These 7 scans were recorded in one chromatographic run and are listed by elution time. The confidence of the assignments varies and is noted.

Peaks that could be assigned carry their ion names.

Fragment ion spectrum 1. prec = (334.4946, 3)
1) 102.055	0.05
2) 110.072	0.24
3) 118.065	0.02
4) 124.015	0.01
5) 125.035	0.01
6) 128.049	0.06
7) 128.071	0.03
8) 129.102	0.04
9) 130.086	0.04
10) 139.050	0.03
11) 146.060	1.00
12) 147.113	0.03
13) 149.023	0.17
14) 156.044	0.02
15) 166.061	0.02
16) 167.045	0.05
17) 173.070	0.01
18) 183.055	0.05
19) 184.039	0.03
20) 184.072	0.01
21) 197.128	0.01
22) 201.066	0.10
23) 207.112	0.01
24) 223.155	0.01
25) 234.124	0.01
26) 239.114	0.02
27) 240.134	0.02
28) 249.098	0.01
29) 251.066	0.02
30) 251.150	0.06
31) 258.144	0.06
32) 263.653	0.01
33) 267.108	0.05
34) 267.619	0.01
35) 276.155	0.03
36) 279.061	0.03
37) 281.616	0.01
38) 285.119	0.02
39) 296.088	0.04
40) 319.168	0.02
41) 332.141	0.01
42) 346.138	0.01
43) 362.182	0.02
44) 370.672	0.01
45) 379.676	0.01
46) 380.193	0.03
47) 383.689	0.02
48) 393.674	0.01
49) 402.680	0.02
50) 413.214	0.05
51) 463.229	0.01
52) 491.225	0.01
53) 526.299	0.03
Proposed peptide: unassigned
Observed mass: 1000.462 Da

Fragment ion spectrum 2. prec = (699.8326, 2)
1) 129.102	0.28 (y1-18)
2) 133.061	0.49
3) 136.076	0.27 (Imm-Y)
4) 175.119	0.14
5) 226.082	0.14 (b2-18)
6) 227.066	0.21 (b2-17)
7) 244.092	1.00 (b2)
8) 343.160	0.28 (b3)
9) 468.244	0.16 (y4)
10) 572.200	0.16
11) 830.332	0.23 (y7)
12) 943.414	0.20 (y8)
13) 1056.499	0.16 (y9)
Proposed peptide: DQVLISC[+57.0215]DTGYK 90%
Observed mass: 1397.651 Da | Residues the ladder does not order: D1-Q2, S6-D8, T9-K12

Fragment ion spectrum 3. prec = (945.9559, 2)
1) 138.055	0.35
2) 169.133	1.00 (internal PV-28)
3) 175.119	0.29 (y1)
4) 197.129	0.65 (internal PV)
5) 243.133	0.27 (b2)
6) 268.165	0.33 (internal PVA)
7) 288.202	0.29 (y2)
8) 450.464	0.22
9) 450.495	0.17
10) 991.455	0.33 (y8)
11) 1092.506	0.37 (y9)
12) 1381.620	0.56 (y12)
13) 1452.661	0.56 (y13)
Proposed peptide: LEPVAGTMTC[+57.0215]GQTQEIR 90%
Observed mass: 1889.897 Da | Residues the ladder does not order: L1-E2, P3-V4, G6-M8, C10-E15

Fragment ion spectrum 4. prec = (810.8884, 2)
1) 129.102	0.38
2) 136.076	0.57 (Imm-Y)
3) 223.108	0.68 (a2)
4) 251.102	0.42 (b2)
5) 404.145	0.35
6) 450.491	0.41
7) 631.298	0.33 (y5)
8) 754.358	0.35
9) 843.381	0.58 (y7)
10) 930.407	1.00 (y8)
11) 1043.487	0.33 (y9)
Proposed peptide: SYVDLISPDC[+57.0215]QAPR 90%
Observed mass: 1619.762 Da | Residues the ladder does not order: S1-Y2, V3-L5, P8-D9, C10-R14

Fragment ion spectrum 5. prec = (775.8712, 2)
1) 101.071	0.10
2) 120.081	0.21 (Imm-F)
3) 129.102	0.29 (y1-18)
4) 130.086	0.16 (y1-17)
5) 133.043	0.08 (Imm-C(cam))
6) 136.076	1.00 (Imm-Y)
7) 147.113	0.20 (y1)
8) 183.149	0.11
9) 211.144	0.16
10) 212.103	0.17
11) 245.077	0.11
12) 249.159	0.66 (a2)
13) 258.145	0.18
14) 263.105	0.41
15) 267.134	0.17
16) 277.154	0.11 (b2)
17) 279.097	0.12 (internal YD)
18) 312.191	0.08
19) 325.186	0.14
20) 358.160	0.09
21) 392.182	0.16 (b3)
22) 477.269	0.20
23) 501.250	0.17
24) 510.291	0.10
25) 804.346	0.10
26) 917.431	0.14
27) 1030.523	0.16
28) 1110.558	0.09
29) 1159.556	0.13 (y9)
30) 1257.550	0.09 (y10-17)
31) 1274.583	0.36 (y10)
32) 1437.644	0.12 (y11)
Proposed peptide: LYDSDAFRYC[+57.0215]IK 80%
Observed mass: 1549.728 Da

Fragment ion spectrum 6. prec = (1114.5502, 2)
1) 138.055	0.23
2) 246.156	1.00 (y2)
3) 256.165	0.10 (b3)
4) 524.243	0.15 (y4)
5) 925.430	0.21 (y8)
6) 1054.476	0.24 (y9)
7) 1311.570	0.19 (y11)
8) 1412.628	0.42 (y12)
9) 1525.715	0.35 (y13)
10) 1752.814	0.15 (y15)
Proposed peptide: AALGYNILTQEESQSVYDAR 90%
Observed mass: 2227.086 Da | Residues the ladder does not order: A1-L3, G4-Y5, N6-I7, Q10-E11, S13-V16, Y17-D18, A19-R20

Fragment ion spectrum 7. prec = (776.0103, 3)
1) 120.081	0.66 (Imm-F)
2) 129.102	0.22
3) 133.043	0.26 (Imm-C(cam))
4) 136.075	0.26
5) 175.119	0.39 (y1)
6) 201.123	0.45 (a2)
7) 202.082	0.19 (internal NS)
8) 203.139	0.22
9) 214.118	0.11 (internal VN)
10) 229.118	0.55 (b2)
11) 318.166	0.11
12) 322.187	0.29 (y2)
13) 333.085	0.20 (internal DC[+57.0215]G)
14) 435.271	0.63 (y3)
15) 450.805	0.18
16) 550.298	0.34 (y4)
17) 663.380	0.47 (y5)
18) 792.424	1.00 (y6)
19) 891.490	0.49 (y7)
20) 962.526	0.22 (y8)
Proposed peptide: EVVNSEDGSDC[+57.0215]GDAVELDLFR 90%
Observed mass: 2325.009 Da | Residues the ladder does not order: E1-V2, V3-D13

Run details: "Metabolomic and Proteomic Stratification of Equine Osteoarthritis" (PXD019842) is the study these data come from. The origin of the sample is Equus caballus. Conditions of this sample: material: synovial fluid; extract: ProteoMiner depleted. Digestion enzyme: trypsin. For these measurements the instrument was Q Exactive.